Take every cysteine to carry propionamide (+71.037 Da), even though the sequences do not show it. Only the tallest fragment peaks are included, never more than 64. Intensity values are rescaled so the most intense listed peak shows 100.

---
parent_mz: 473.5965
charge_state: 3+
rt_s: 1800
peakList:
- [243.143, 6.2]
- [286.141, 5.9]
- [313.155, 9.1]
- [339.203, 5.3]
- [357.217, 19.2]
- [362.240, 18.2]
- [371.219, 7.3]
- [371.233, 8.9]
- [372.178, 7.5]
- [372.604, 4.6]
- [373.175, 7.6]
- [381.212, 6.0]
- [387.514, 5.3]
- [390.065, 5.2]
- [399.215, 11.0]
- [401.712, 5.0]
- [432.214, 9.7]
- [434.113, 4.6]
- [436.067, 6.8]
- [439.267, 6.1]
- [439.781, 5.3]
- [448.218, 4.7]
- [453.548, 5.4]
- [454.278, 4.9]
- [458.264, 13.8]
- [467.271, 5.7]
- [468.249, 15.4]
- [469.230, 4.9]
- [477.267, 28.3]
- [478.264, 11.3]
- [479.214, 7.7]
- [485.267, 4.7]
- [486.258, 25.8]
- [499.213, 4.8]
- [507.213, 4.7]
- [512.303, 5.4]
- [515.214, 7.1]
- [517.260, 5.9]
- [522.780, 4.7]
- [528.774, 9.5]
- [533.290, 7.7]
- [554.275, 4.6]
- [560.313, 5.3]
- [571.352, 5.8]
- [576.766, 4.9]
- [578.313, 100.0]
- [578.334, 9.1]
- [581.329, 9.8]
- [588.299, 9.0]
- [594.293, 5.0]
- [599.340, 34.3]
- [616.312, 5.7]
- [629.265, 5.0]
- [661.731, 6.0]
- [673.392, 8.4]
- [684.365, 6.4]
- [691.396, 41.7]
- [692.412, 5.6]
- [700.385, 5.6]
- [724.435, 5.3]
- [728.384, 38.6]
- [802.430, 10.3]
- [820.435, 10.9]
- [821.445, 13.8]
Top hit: DKLELEITDSKK [very strong, 99%]
Mods: none
Elemental formula: C61H107N15O23
Calculated monoisotopic mass: 1417.7664 Da
Mass error: +0.9 ppm
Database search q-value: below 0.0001
From protein: General vesicular transport factor p115 (USO1, O60763)
Precursor neutral mass: 1417.768 Da
Order taken from the database: D1-L3, S10-K12
Labelled peaks:
b3-H2O 339.20
b3 357.22
y3 362.24
internal ELE 372.18
y7-H2O^2+ 401.71
y8-H2O^2+ 458.26
y8^2+ 467.27
b4-H2O 468.25
b4-NH3 469.23
y4 477.27
b4 486.26
y9-H2O^2+ 522.78
y5-H2O 560.31
y5 578.31
b5-H2O 581.33
b5 599.34
y6-H2O 673.39
y6 691.40
a6 700.39
b6 728.38
y7-H2O 802.43
y7 820.44

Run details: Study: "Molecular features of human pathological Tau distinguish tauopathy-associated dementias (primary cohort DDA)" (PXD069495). Organism: Homo sapiens. Sample details: material: cerebral cortex; clinical group: chronic traumatic encephalopathy; extract: sarkosyl-insoluble fraction. For digestion, trypsin was used. Analysis was carried out on timsTOF Pro.